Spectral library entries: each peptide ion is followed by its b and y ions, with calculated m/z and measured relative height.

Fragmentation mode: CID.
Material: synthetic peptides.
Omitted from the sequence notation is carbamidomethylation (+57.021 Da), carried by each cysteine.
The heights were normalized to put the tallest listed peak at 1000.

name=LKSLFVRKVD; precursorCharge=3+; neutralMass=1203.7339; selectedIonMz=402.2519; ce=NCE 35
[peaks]
(242.186,30) [b2]
(382.227,50) [y6^2+]
(438.769,30) [y7^2+]
(482.285,1000) [y8^2+]
(536.355,50) [b9^2+]
(546.332,170) [y9^2+]
(763.446,20) [y6]

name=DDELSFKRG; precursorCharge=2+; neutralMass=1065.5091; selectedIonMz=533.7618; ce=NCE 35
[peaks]
(231.061,200) [b2]
(232.140,80) [y2]
(297.672,50) [y5^2+]
(360.104,460) [b3]
(418.735,640) [y7^2+]
(473.188,80) [b4]
(476.248,510) [y8^2+]
(496.246,90) [b8^2+]
(507.304,280) [y4]
(560.220,30) [b5]
(594.336,1000) [y5]
(707.420,390) [y6]
(836.462,70) [y7]

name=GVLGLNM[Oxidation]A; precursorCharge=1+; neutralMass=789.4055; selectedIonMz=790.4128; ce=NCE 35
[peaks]
(237.090,30) [y2]
(270.181,10) [b3]
(327.203,10) [b4]
(351.133,330) [y3]
(440.287,120) [b5]
(464.217,70) [y4]
(521.239,340) [y5]
(554.330,140) [b6]
(634.323,1000) [y6]
(701.365,310) [b7]
(733.391,20) [y7]

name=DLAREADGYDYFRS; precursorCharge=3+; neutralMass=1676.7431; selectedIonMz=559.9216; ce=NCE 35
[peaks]
(205.113,22) [y3^2+]
(228.632,44) [b4^2+]
(229.118,133) [b2]
(262.151,100) [y2]
(286.645,78) [y4^2+]
(300.155,44) [b3]
(328.672,56) [b6^2+]
(344.158,133) [y5^2+]
(386.185,67) [b7^2+]
(409.219,544) [y3]
(414.696,78) [b8^2+]
(425.690,144) [y6^2+]
(454.201,89) [y7^2+]
(456.257,100) [b4]
(496.228,767) [b9^2+]
(511.714,122) [y8^2+]
(547.233,33) [y9^2+]
(553.741,78) [b10^2+]
(572.283,544) [y4]
(585.299,56) [b5]
(611.754,11) [y10^2+]
(635.273,344) [b11^2+]
(656.336,167) [b6]
(687.310,1000) [y5]
(689.805,156) [y11^2+]
(708.807,122) [b12^2+]
(725.323,778) [y12^2+]
(771.363,200) [b7]
(781.865,44) [y13^2+]
(786.857,367) [b13^2+]
(828.385,189) [b8]
(850.373,44) [y6]
(907.394,67) [y7]
(991.448,89) [b9]
(1022.421,22) [y8]
(1106.475,78) [b10]

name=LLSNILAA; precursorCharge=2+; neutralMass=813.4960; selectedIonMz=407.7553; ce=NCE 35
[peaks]
(161.092,70) [y2]
(227.175,430) [b2]
(274.176,40) [y3]
(314.207,40) [b3]
(387.260,50) [y4]
(428.250,20) [b4]
(541.334,100) [b5]
(588.335,1000) [y6]
(701.419,70) [y7]
(725.456,100) [b7]

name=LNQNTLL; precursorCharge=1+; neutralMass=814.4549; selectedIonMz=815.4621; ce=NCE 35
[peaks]
(356.193,50) [b3]
(460.277,20) [y4]
(470.236,70) [b4]
(571.283,260) [b5]
(588.335,100) [y5]
(684.367,1000) [b6]
(702.378,20) [y6]

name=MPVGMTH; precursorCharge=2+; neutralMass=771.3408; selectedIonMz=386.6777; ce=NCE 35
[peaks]
(156.077,60) [y1]
(229.101,90) [b2]
(257.124,20) [y2]
(272.631,80) [y5^2+]
(321.157,1000) [y6^2+]
(328.169,200) [b3]
(445.186,280) [y4]
(544.255,370) [y5]
(617.279,30) [b6]
(641.308,650) [y6]

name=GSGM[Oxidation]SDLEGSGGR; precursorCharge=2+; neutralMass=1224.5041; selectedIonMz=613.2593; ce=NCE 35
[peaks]
(232.140,30) [y2]
(289.162,209) [y3]
(349.118,119) [b4]
(376.194,164) [y4]
(433.215,1000) [y5]
(436.150,45) [b5]
(512.722,149) [y10^2+]
(541.233,403) [y11^2+]
(551.177,119) [b6]
(562.258,642) [y6]
(584.749,60) [y12^2+]
(664.261,164) [b7]
(675.342,388) [y7]
(790.369,343) [y8]
(793.303,313) [b8]
(850.325,45) [b9]
(877.401,642) [y9]
(937.357,90) [b10]
(994.378,30) [b11]
(1024.436,30) [y10]
(1081.458,15) [y11]

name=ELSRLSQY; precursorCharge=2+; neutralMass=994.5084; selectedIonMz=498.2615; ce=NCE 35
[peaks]
(182.081,1000) [y1]
(243.134,73) [b2]
(310.140,345) [y2]
(333.682,36) [y5^2+]
(377.198,36) [y6^2+]
(397.172,291) [y3]
(407.725,436) [b7^2+]
(433.740,18) [y7^2+]
(486.267,73) [b4]
(510.256,91) [y4]
(599.351,127) [b5]
(666.357,73) [y5]
(686.383,164) [b6]
(753.389,273) [y6]
(814.442,655) [b7]

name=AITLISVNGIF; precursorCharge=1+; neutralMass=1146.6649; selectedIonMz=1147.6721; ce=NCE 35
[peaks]
(399.260,33) [b4]
(450.235,22) [y4]
(512.344,77) [b5]
(549.303,275) [y5]
(599.376,44) [b6]
(636.335,110) [y6]
(698.445,88) [b7]
(749.419,44) [y7]
(812.488,77) [b8]
(862.503,33) [y8]
(869.509,461) [b9]
(963.551,44) [y9]
(982.593,1000) [b10]

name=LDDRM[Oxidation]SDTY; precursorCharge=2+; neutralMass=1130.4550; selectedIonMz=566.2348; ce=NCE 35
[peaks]
(182.081,298) [y1]
(283.129,298) [y2]
(398.156,21) [y3]
(425.174,43) [b7^2+]
(475.698,851) [b8^2+]
(485.188,85) [y4]
(500.246,43) [b4]
(632.223,21) [y5]
(647.282,149) [b5]
(734.314,85) [b6]
(849.341,468) [b7]
(950.388,1000) [b8]

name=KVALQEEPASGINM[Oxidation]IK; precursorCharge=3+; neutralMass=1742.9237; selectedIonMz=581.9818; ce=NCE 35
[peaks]
(228.171,10) [b2]
(260.197,20) [y2]
(299.208,30) [b3]
(317.683,10) [y5^2+]
(335.200,10) [b6^2+]
(346.194,50) [y6^2+]
(389.710,230) [y7^2+]
(399.721,120) [b7^2+]
(407.232,30) [y3]
(412.292,120) [b4]
(448.248,90) [b8^2+]
(473.755,1000) [y9^2+]
(483.766,230) [b9^2+]
(521.275,290) [y4]
(527.282,390) [b10^2+]
(538.276,80) [y10^2+]
(540.350,110) [b5]
(555.793,200) [b11^2+]
(602.798,80) [y11^2+]
(612.335,190) [b12^2+]
(634.359,170) [y5]
(666.827,60) [y12^2+]
(669.393,150) [b6]
(691.381,440) [y6]
(723.369,50) [y13^2+]
(742.874,70) [b14^2+]
(758.887,40) [y14^2+]
(778.413,420) [y7]
(798.436,690) [b7]
(799.416,460) [b15^2+]
(849.450,60) [y8]
(946.503,180) [y9]
(966.525,140) [b9]
(1053.557,30) [b10]
(1110.579,20) [b11]

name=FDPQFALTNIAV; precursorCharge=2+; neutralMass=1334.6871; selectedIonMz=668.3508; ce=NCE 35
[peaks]
(263.103,51) [b2]
(302.207,26) [y3]
(416.250,64) [y4]
(488.214,64) [b4]
(517.298,731) [y5]
(630.382,961) [y6]
(635.282,282) [b5]
(701.419,205) [y7]
(706.320,756) [b6]
(819.404,1000) [b7]
(848.488,103) [y8]
(920.451,115) [b8]
(1034.494,26) [b9]
(1073.599,38) [y10]
(1147.578,90) [b10]
(1218.615,26) [b11]

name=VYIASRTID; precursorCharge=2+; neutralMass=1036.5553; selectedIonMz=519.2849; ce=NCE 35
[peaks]
(247.129,30) [y2]
(252.642,20) [y4^2+]
(263.139,270) [b2]
(331.677,40) [y6^2+]
(345.700,20) [b6^2+]
(348.177,20) [y3]
(376.223,140) [b3]
(388.219,110) [y7^2+]
(396.224,80) [b7^2+]
(447.260,140) [b4]
(452.766,1000) [b8^2+]
(469.751,50) [y8^2+]
(504.278,250) [y4]
(534.292,30) [b5]
(591.310,200) [y5]
(662.347,420) [y6]
(690.393,70) [b6]
(775.431,590) [y7]
(791.441,180) [b7]
(904.525,70) [b8]
(938.494,20) [y8]